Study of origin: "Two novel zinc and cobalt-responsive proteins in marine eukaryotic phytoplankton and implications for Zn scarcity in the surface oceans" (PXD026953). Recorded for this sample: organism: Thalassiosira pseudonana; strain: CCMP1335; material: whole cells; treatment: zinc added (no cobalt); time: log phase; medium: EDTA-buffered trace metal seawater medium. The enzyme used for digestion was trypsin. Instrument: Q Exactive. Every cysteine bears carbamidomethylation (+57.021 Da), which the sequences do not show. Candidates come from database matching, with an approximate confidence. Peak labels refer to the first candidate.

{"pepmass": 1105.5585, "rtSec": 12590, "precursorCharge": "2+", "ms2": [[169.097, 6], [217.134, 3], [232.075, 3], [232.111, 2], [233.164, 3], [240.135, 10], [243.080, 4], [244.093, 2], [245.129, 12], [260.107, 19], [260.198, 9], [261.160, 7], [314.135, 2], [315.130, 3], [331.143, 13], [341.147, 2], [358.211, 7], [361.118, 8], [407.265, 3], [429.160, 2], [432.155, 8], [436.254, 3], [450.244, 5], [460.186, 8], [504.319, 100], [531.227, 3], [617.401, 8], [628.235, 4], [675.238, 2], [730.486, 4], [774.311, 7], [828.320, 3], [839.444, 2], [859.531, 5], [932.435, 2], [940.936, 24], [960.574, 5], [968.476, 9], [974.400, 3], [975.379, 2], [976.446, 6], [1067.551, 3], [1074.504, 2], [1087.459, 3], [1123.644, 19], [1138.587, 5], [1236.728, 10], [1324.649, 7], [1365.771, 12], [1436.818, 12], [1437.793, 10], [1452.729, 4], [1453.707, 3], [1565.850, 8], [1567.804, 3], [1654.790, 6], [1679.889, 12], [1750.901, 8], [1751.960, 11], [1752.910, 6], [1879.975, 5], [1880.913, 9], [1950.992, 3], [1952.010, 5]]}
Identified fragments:
mz,ion
260.20,y2
407.27,y3
504.32,y4
617.40,y5
730.49,y6
859.53,y7
960.57,y8
1123.64,y9
1236.73,y10
1365.77,y11
1436.82,y12
1565.85,y13
1679.89,y14
1879.98,y16
1950.99,y17
260.11,b2
331.14,b3
460.19,b4
531.23,b5
774.31,b7
974.40,b9
1087.46,b10
628.24,b6-NH3
828.32,b8-NH3
232.11,a2
217.13,int PF-CO
232.08,int CA
233.16,int FL-CO
244.09,int NE
245.13,int PF
261.16,int FL
315.13,int EAN
358.21,int IPF
361.12,int CAE
432.16,int CAEA
1952.01,y17 isotope
Top hit: VCAEANEAEIYTELIPFLK
Chance of being right: 0.99
Elemental formula: C100H156N22O32S; Calculated mass: 2209.0977 Da; Precursor error: +2.2 ppm; Backbone bonds with an ion: 16 of 18; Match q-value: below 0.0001; Protein match: Clathrin heavy chain (CHC, B8C8U9); Neutral mass: 2209.102 Da